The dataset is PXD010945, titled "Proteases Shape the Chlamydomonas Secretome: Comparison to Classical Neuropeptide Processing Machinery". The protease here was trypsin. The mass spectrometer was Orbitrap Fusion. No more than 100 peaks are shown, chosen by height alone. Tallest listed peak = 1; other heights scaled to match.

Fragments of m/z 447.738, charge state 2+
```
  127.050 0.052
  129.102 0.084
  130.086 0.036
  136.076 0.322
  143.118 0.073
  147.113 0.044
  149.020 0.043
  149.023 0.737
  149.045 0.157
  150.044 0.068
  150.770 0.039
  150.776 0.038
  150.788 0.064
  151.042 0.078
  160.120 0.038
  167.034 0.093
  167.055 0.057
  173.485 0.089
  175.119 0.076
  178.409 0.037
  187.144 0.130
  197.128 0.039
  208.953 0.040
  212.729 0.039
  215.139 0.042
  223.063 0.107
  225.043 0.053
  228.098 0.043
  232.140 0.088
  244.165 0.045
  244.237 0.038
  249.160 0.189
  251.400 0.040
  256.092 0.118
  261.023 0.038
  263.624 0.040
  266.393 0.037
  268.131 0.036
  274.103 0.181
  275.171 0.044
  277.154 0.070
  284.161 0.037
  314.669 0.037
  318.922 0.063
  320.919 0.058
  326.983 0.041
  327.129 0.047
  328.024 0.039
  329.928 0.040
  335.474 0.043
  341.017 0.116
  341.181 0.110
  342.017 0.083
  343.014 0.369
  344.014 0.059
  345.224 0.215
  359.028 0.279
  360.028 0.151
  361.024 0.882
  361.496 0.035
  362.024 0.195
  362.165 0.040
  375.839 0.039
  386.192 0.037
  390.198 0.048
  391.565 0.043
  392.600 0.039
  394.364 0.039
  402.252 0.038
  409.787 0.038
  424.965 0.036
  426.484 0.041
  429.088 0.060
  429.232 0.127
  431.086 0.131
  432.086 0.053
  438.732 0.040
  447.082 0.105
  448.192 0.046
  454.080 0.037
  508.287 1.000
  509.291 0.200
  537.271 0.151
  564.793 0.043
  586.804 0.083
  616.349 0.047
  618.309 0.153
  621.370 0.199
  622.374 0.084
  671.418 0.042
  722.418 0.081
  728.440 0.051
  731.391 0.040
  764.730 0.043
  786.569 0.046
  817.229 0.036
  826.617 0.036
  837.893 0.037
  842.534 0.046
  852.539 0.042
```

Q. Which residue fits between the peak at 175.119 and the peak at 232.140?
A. The gap equals 57.021 and corresponds to glycine (G), which has a residue mass of 57.021.

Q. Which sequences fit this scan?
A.
1. GDTIYIGR [99%]

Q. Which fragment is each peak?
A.
y1 175.119
y2 232.140
y3 345.224
y4 508.287
y5 621.370
y6 722.418
b3 274.103
b3-H2O 256.092
precursor-H2O 2+ 438.732
imm Y 136.076
y4 13C 509.291
y5 13C 622.374

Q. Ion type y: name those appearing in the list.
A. y1, y2, y3, y4, y5 and y6.

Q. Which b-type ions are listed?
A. b3.

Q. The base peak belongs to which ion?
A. Ion y4 is the peak at m/z 508.287: the last 4 residues (YIGR), charge 1+.

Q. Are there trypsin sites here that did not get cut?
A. There are none.